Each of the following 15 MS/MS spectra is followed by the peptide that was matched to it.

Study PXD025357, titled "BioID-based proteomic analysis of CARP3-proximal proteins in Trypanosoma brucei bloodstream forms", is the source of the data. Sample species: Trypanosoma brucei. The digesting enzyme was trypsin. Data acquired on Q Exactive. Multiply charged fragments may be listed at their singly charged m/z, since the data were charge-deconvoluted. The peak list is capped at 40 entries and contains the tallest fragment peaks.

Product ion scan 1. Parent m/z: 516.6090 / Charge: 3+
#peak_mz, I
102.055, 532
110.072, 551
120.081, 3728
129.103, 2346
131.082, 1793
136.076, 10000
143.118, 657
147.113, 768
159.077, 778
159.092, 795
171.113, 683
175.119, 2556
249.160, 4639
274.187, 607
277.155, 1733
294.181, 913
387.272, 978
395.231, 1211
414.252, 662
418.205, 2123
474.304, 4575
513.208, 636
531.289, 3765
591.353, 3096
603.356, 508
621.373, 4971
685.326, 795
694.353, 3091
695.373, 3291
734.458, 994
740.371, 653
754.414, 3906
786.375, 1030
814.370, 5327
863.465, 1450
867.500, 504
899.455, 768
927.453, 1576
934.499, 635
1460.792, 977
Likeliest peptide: SAGRPSEELFSLVR
Conf.: 99%
Error: -3.3 ppm | Share of listed intensity explained: 49% | Backbone bonds with an ion: 9 of 13
Peak identities: imm E at 102.06 | imm F at 120.08 | a2 at 131.08 | b2 at 159.08 | y1 at 175.12 | y2 at 274.19 | y3 at 387.27 | y4 at 474.30 | y9-18(2+) at 531.29 | y5-18 at 603.36 | y5 at 621.37 | b7 at 685.33 | y12(2+) at 695.37 | y6 at 734.46 | a8 at 786.38 | b8 at 814.37 | a9 at 899.46 | b9 at 927.45 | y13 at 1460.79

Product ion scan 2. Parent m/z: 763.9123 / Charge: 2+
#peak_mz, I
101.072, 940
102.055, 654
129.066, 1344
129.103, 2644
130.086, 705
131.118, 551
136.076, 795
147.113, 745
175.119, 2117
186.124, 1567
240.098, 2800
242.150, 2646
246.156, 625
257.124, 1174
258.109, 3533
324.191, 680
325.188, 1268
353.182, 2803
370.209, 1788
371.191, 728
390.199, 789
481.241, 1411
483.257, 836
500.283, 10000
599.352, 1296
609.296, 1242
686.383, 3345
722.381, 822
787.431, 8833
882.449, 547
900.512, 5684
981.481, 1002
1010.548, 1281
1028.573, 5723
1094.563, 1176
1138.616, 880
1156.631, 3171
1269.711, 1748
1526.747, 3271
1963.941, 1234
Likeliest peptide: EQLQQLTSVPVER
Conf.: 99%
Error: +0.0 ppm | Share of listed intensity explained: 76% | Backbone bonds with an ion: 9 of 12
Peak identities: imm Q at 101.07 | a1 at 102.06 | y1 at 175.12 | b2-18 at 240.10 | int QL at 242.15 | int QQ at 257.12 | b2 at 258.11 | b3-18 at 353.18 | int QLQ at 370.21 | b3 at 371.19 | b4-18 at 481.24 | y4-17 at 483.26 | y4 at 500.28 | y5 at 599.35 | b5-18 at 609.30 | y6 at 686.38 | b6-18 at 722.38 | y7 at 787.43 | y8 at 900.51 | y9 at 1028.57 | y10-18 at 1138.62 | y10 at 1156.63 | y11 at 1269.71

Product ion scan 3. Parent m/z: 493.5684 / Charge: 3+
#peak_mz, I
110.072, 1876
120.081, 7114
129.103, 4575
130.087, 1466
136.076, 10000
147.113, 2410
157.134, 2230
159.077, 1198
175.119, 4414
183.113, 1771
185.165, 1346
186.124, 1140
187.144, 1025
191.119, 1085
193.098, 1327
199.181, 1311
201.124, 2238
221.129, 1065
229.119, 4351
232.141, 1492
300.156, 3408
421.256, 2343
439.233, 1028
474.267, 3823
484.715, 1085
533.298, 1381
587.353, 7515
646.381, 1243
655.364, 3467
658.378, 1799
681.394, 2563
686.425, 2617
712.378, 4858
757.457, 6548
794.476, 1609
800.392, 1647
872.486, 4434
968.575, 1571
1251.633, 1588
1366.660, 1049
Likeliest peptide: TGAYTDSAGYAFVR
Conf.: 90%
Error: -0.3 ppm | Share of listed intensity explained: 31% | Backbone bonds with an ion: 5 of 13
Peak identities: imm F at 120.08 | imm Y at 136.08 | b2 at 159.08 | y1 at 175.12 | y3 at 421.26 | y5 at 655.36 | y6 at 712.38

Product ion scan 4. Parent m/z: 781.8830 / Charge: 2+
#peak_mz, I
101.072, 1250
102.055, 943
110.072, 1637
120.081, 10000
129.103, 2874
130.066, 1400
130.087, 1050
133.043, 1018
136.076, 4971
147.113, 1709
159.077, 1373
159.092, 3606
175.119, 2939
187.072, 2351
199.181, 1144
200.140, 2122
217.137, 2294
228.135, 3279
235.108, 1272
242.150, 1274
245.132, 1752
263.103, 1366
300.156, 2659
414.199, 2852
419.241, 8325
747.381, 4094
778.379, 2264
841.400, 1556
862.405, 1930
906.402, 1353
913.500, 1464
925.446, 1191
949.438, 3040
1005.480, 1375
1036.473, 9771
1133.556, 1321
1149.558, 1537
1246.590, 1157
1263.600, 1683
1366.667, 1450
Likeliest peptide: MLLEAVEEAEATEK
Conf.: 90%
Error: -2.0 ppm | Share of listed intensity explained: 13% | Backbone bonds with an ion: 4 of 13
Peak identities: imm E at 102.06 | y1-18 at 129.10 | y1-17 at 130.09 | y1 at 147.11 | a2 at 217.14 | b2 at 245.13 | y8 at 906.40 | y9 at 1005.48

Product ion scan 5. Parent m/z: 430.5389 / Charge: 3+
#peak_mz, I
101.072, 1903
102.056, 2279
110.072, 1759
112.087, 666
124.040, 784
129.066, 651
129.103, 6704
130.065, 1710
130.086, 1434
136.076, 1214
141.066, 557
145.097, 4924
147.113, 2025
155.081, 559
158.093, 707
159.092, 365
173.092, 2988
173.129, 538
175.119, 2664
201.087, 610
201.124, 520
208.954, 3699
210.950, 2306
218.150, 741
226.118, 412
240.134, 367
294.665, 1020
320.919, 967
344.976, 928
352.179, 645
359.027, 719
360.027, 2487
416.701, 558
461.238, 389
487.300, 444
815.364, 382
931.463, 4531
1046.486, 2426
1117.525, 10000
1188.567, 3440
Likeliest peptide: TAADVEDEQRR
Conf.: 99%
Error: -4.6 ppm | Share of listed intensity explained: 56% | Backbone bonds with an ion: 8 of 10
Peak identities: imm Q at 101.07 | imm E at 102.06 | imm R-17 at 112.09 | a2 at 145.10 | b2-18 at 155.08 | y1-17 at 158.09 | b2 at 173.09 | y1 at 175.12 | b3-18 at 226.12 | y4(2+) at 294.67 | y5(2+) at 352.18 | y6(2+) at 416.70 | y6-17 at 815.36 | y7 at 931.46 | y8 at 1046.49 | y9 at 1117.53 | y10 at 1188.57

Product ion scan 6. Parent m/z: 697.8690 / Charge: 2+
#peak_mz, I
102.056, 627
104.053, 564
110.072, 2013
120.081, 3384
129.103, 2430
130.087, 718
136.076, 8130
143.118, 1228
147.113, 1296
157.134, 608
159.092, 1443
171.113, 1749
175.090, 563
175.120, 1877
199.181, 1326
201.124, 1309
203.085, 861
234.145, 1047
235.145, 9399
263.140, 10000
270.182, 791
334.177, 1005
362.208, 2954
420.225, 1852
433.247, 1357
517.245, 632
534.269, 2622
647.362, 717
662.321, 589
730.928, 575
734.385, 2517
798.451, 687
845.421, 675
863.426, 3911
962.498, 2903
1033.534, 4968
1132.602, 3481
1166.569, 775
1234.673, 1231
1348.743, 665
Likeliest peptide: VYVAVESLNWSK
Conf.: 99%
Error: -0.5 ppm | Share of listed intensity explained: 81% | Backbone bonds with an ion: 9 of 11
Peak identities: imm E at 102.06 | y1-18 at 129.10 | y1-17 at 130.09 | imm Y at 136.08 | int VA-28 at 143.12 | y1 at 147.11 | imm W at 159.09 | int VA at 171.11 | int SL at 201.12 | y2 at 234.15 | a2 at 235.15 | b2 at 263.14 | int VAV at 270.18 | int YVA at 334.18 | b3 at 362.21 | y3 at 420.23 | b4 at 433.25 | y4-17 at 517.25 | y4 at 534.27 | y6 at 734.39 | y7-18 at 845.42 | y7 at 863.43 | y8 at 962.50 | y9 at 1033.53 | y10 at 1132.60

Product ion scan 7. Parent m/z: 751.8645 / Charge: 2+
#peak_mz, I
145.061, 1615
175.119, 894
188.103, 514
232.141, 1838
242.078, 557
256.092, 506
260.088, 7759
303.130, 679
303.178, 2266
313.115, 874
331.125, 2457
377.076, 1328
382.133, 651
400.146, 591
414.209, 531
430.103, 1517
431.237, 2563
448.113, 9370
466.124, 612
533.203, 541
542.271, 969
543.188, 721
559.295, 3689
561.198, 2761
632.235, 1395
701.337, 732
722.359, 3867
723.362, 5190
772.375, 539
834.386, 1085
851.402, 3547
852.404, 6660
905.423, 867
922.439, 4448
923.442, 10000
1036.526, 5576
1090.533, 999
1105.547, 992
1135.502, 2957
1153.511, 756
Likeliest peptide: [Acetyl]-SGSATTALAPHEYR
Conf.: 90%
Error: -1.1 ppm | Share of listed intensity explained: 9% | Backbone bonds with an ion: 4 of 13
Peak identities: y1 at 175.12 | b3-18 at 256.09 | y5 at 701.34 | y6 at 772.38 | b11 at 1036.53

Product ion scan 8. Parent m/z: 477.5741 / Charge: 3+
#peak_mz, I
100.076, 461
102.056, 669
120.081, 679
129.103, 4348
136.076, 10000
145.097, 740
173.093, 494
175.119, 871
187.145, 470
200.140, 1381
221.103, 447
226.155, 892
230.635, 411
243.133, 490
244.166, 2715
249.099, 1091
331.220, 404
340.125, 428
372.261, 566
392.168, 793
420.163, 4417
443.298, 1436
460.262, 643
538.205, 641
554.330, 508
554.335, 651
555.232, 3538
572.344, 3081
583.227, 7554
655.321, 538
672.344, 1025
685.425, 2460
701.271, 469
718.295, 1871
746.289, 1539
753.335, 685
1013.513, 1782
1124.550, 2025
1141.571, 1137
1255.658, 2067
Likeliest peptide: [Gln->pyro-Glu]-QHGNYYLEAKPK
Conf.: 99%
Error: +1.0 ppm | Share of listed intensity explained: 75% | Backbone bonds with an ion: 8 of 11
Peak identities: imm E at 102.06 | y1-18 at 129.10 | imm Y at 136.08 | int AK at 200.14 | a2 at 221.10 | y2-18 at 226.16 | int LE at 243.13 | y2 at 244.17 | b2 at 249.10 | y3 at 372.26 | a4 at 392.17 | b4 at 420.16 | y4 at 443.30 | y5-18 at 554.33 | a5 at 555.23 | y5 at 572.34 | b5 at 583.23 | y6 at 685.43 | a6 at 718.30 | b6 at 746.29

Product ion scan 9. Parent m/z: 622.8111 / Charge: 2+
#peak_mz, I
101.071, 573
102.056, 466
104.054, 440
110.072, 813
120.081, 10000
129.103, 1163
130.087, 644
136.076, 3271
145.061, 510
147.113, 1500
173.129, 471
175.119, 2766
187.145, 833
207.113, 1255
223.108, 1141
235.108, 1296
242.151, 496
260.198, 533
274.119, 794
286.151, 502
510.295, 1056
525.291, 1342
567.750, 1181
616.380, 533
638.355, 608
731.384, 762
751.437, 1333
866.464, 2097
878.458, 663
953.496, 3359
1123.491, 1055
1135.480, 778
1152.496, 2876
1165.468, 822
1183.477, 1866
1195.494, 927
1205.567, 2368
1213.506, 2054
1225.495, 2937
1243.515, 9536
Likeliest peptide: GSFSDLQSYLK
Conf.: 99%
Error: -0.7 ppm | Share of listed intensity explained: 41% | Backbone bonds with an ion: 8 of 10
Peak identities: imm Q at 101.07 | imm F at 120.08 | y1-18 at 129.10 | y1-17 at 130.09 | imm Y at 136.08 | b2 at 145.06 | y1 at 147.11 | y2 at 260.20 | b3-18 at 274.12 | y4 at 510.30 | y5 at 638.36 | y6 at 751.44 | y7 at 866.46 | y8 at 953.50

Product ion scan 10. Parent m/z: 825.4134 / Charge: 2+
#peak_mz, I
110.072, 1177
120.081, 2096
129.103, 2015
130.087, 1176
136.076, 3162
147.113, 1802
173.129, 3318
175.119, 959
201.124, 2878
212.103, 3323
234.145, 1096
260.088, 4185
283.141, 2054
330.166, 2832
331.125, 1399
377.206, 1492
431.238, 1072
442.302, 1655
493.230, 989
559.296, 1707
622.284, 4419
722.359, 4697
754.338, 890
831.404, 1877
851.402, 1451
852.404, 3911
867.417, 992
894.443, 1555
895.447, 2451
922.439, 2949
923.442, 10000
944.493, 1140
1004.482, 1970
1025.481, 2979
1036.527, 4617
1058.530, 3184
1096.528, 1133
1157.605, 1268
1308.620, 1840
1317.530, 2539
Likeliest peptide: SLEYVNLDNC[Carbamidomethyl]PVVK
Conf.: 99%
Error: -0.5 ppm | Share of listed intensity explained: 28% | Backbone bonds with an ion: 8 of 13
Peak identities: y1-18 at 129.10 | y1-17 at 130.09 | imm Y at 136.08 | y1 at 147.11 | a2 at 173.13 | b2 at 201.12 | b3 at 330.17 | y4 at 442.30 | b4 at 493.23 | y7 at 831.40 | y8 at 944.49 | y9 at 1058.53 | y10 at 1157.61

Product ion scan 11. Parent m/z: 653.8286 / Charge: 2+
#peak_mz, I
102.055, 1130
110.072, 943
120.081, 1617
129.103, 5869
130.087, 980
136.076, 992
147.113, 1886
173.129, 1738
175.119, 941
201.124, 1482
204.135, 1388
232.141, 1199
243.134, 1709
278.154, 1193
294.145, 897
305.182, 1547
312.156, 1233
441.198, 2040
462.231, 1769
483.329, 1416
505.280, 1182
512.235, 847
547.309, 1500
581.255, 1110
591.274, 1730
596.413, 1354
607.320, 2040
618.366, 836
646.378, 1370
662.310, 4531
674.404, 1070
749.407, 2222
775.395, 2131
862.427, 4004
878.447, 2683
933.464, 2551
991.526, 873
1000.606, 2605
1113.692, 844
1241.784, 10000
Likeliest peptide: GSGNLEMINIMK
Conf.: 99%
Error: +0.4 ppm | Share of listed intensity explained: 24% | Backbone bonds with an ion: 7 of 11
Peak identities: imm E at 102.06 | y1-18 at 129.10 | y1-17 at 130.09 | y1 at 147.11 | y2 at 278.15 | y4 at 505.28 | y5 at 618.37 | y6 at 749.41 | y7 at 878.45 | y8 at 991.53

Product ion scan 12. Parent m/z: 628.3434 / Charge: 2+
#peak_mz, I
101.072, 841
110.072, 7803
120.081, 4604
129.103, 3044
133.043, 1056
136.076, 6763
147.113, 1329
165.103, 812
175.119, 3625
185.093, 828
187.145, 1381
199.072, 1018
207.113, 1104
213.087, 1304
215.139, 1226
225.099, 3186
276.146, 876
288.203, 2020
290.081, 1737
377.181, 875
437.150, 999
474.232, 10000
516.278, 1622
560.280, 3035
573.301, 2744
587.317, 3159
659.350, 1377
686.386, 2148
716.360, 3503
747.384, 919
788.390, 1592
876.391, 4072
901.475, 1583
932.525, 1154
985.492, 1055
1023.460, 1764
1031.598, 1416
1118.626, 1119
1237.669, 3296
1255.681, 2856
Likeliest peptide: HSVFVLGPAGSGK
Conf.: 99%
Error: +0.1 ppm | Share of listed intensity explained: 35% | Backbone bonds with an ion: 7 of 12
Peak identities: imm H at 110.07 | imm F at 120.08 | y1-18 at 129.10 | y1 at 147.11 | b2 at 225.10 | y6 at 516.28 | y7 at 573.30 | y8 at 686.39 | y10 at 932.53 | y11 at 1031.60 | y12 at 1118.63 | parent at 1255.68

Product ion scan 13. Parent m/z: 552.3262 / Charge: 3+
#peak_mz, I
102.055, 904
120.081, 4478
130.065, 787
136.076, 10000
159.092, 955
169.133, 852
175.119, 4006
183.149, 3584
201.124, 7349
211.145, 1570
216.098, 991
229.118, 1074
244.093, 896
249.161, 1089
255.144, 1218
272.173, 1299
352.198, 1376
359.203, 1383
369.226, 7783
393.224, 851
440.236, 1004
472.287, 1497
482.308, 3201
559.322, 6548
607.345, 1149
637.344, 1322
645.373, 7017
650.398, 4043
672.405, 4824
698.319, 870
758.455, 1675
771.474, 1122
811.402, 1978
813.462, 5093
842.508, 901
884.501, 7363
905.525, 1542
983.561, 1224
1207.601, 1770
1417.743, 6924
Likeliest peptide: SRVPPIYAVLSLSPR
Conf.: 99%
Error: +0.1 ppm | Share of listed intensity explained: 56% | Backbone bonds with an ion: 9 of 14
Peak identities: imm Y at 136.08 | y1 at 175.12 | int PI-28 at 183.15 | int LS at 201.12 | int PI at 211.15 | y2-17 at 255.14 | y2 at 272.17 | y3 at 359.20 | y4 at 472.29 | y5 at 559.32 | b6 at 650.40 | y6 at 672.41 | y7 at 771.47 | b7 at 813.46 | y8 at 842.51 | b8 at 884.50 | b9 at 983.56

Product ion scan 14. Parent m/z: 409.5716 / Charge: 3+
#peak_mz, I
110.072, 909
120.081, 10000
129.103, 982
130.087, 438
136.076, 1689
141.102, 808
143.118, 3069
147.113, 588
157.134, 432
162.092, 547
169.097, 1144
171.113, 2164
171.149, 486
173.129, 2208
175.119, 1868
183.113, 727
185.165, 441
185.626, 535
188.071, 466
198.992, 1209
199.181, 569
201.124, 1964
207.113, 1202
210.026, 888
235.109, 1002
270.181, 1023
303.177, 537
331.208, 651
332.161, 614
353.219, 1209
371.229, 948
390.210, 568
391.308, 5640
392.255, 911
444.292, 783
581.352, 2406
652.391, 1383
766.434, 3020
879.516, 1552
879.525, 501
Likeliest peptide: FSLLNAHLVGR
Conf.: 99%
Error: -0.1 ppm | Share of listed intensity explained: 53% | Backbone bonds with an ion: 8 of 10
Peak identities: imm H at 110.07 | imm F at 120.08 | int SL-28 at 173.13 | y1 at 175.12 | int SL-18 at 183.11 | int SL at 201.12 | a2 at 207.11 | b2 at 235.11 | int LVG at 270.18 | y3 at 331.21 | y4 at 444.29 | y5 at 581.35 | y6 at 652.39 | y7 at 766.43 | y8 at 879.52

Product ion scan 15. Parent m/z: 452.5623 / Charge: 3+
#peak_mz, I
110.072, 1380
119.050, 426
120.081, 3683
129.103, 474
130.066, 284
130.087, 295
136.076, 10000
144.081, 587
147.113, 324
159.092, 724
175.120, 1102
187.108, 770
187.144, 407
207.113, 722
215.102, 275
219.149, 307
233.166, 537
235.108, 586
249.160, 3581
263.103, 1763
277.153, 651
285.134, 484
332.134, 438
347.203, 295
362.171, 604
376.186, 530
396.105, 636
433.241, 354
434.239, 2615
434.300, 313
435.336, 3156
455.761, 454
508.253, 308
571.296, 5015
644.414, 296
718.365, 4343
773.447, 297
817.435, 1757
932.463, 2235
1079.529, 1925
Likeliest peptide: YLFDVFHSTAR
Conf.: 99%
Error: -1.4 ppm | Share of listed intensity explained: 79% | Backbone bonds with an ion: 8 of 10
Peak identities: imm H at 110.07 | imm F at 120.08 | imm Y at 136.08 | y1 at 175.12 | int DV-28 at 187.11 | int DV at 215.10 | int FD-28 at 235.11 | a2 at 249.16 | int FD at 263.10 | b2 at 277.15 | int FH at 285.13 | y3 at 347.20 | int FDV at 362.17 | int LFD at 376.19 | y4 at 434.24 | y5 at 571.30 | y6 at 718.37 | y7 at 817.44 | y8 at 932.46 | y9 at 1079.53